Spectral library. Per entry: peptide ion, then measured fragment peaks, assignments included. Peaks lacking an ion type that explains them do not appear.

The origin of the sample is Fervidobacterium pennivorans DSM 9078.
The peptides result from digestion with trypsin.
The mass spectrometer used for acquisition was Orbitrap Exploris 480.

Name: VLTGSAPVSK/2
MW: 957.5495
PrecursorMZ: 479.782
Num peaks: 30
129.102 34 y1-18
130.086 7 y1-17
131.082 4 int TG-28
147.113 8 y1
159.076 8 int TG
169.133 5 int PV-28
185.165 100 a2
187.144 4 int LT-28
197.129 6 int PV
213.160 38 b2
215.139 7 int LT
216.098 6 int GSA
216.135 4 y2-18
234.145 23 y2
284.161 6 int PVS
314.207 3 b3
317.145 4 int TGSA
364.703 4 y8-18^2
412.259 4 y4-18
421.242 15 y9-18^2
430.266 54 y4
470.779 5 p-18^2
501.308 9 y5
588.339 11 y6
645.356 32 y7
728.398 6 y8-18
746.404 81 y8
841.484 4 y9-18
842.486 4 y9-18 iso1
859.488 8 y9
Estimated confidence: firm, 99%

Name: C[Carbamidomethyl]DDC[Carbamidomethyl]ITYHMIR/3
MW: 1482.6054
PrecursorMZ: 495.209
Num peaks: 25
133.043 100 a1
136.076 57 immonium Y
158.092 6 y1-17
175.119 43 y1
187.144 9 int IT-28
215.140 9 int IT
269.106 6 int HM
276.065 40 b2
278.655 44 y4^2
288.203 18 y2
360.186 17 y5^2
373.081 8 b3-18
391.092 31 b3
410.710 26 y6^2
419.243 46 y3
467.251 11 y7^2
539.270 9 y4-17
547.267 9 y8^2
551.121 7 b4
556.302 69 y4
604.781 6 y9^2
719.365 56 y5
803.387 8 y6-17
820.413 100 y6
933.497 28 y7
Estimated confidence: firm, 99%